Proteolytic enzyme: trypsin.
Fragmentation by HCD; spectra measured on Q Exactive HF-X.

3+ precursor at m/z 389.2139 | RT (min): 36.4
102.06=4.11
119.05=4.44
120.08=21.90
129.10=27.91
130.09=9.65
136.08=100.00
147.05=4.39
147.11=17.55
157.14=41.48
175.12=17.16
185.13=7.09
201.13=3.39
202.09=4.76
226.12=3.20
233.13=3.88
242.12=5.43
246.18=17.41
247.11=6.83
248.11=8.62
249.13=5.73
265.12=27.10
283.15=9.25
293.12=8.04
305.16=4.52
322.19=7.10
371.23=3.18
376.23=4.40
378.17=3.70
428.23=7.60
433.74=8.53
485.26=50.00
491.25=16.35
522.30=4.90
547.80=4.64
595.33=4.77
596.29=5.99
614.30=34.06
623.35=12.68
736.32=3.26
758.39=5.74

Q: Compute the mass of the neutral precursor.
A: 1164.620 Da, which is the difference m/z − 1.00728 multiplied by 3.

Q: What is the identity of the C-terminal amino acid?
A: K, that is, lysine.

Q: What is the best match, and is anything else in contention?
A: {"ALDDKTFEVK": "99%"}

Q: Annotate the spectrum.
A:
m/z 147.11: y1
m/z 246.18: y2
m/z 522.30: y4
m/z 623.35: y5
m/z 376.23: y6++
m/z 433.74: y7++
m/z 491.25: y8++
m/z 547.80: y9++
m/z 185.13: b2
m/z 129.10: y1-H2O
m/z 130.09: y1-NH3
m/z 157.14: a2
m/z 378.17: internal TFE
m/z 102.06: E immonium
m/z 120.08: F immonium

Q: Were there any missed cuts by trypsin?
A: 1; cleavage was missed after K5.